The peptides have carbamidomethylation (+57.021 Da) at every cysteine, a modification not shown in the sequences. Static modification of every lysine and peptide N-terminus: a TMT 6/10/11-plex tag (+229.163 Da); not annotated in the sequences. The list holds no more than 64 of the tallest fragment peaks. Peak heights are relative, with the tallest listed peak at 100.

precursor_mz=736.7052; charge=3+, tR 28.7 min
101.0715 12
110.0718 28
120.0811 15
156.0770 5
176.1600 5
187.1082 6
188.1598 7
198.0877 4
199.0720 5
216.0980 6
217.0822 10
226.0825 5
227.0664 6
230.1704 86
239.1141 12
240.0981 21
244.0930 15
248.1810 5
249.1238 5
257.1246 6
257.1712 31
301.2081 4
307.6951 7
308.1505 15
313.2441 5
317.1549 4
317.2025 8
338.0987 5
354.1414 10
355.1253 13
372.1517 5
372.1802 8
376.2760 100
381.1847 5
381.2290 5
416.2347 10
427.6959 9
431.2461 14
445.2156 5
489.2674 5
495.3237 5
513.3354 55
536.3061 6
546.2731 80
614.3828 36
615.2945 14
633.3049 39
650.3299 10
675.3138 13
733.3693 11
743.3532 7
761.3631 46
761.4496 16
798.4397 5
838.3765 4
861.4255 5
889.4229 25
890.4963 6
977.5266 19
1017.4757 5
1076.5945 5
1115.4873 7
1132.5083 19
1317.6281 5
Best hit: SNDSQQQDVSEFTHK
Confidence in the match: very strong, 99%
Next best: none in contention
Mods: only the fixed ones
Chemical formula: C87[13C]8H148N24[15N]2O34
Monoisotopic mass: 2207.0860 Da
Mass error: +3.5 ppm
Backbone bonds with an ion: 14 of 14
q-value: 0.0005
Source protein: Ubiquitin carboxyl-terminal hydrolase 25 (Usp25, P57080)
Protein's organism: Mus musculus
Observed mass: 2207.094 Da
Residues whose order the peaks leave open: none
Ion assignments: Q immonium (101.0715) | H immonium (110.0718) | F immonium (120.0811) | internal-VS (187.1082) | internal-SQ-H2O (198.0877) | internal-SE-H2O (199.0720) | internal-SQ (216.0980) | internal-SE (217.0822) | cleaved tag (230.1704) | internal-TH (239.1141) | internal-QD (244.0930) | internal-FT (249.1238) | internal-QQ (257.1246) | y2++ (257.1712) | y3++ (307.6951) | b1+ (317.2025) | internal-QQD (372.1517) | y1+ (376.2760) | y4++ (381.2290) | b2+ (431.2461) | y6++ (489.2674) | y2-H2O+ (495.3237) | y2+ (513.3354) | b3+ (546.2731) | y3+ (614.3828) | b4-H2O+ (615.2945) | b4+ (633.3049) | a5+ (733.3693) | b5-H2O+ (743.3532) | b5+ (761.3631) | y4+ (761.4496) | a6+ (861.4255) | b6+ (889.4229) | y5+ (890.4963) | y6+ (977.5266) | b7+ (1017.4757) | y7+ (1076.5945) | b8-NH3+ (1115.4873) | b8+ (1132.5083)

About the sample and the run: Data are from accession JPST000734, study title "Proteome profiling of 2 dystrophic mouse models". The specimen is from Mus musculus. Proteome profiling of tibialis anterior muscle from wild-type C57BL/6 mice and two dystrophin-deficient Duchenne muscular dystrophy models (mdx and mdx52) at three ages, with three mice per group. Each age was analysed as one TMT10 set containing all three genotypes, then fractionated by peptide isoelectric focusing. Sample conditions: strain: C57BL/6 background; material: tibialis anterior muscle; health: mixed: healthy and Duchenne muscular dystrophy models; time: 80 weeks of age; multiplexed genotypes: wild type, mdx, mdx52 (3 mice each); fraction: IEF fraction 48. Enzyme used for proteolysis: trypsin. Instrument used: Q Exactive. Fragmentation used: HCD.